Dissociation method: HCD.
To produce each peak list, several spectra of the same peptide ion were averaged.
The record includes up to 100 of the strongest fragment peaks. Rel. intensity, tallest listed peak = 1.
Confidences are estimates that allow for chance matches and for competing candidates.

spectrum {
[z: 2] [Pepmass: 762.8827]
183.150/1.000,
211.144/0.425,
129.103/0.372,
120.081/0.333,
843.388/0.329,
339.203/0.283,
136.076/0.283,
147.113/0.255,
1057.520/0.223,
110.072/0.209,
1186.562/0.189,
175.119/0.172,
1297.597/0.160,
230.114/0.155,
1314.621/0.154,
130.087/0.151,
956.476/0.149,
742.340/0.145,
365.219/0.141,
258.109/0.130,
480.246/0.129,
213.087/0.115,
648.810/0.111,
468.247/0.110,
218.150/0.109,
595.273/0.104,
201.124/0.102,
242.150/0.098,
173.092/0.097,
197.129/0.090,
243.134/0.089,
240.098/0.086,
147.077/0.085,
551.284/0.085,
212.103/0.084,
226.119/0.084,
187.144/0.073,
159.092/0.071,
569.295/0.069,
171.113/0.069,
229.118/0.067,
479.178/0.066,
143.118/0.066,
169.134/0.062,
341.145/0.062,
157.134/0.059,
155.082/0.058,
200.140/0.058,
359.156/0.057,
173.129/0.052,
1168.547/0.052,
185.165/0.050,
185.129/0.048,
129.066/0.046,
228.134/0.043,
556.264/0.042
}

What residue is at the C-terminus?
The residue is lysine (K).

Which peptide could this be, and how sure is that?
PIQETITFDDFAK 99%

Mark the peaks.
y1 147.113, y2 218.150, y3 365.219, y4 480.246, y5 595.273, y6 742.340, y7 843.388, y8 956.476, y9 1057.520, y10 1186.562, y11 1314.621, b2 211.144, b3 339.203, b4 468.247, b5 569.295, y1-H2O 129.103, y1-NH3 130.087, y2-H2O 200.140, y2-NH3 201.124, y10-H2O 1168.547, y11-NH3 1297.597, y11-H2O(2+) 648.810, b5-H2O 551.284, a2 183.150, int(QE-CO) 230.114, int(QE-H2O) 240.098, int(IQ) 242.150, int(QE) 258.109, int(QET-H2O) 341.145, int(QET) 359.156, int(TFDD) 479.178, imm F 120.081

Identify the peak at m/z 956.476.
What appears at m/z 956.476 is y8, namely the last 8 residues (ITFDDFAK), charge 1+.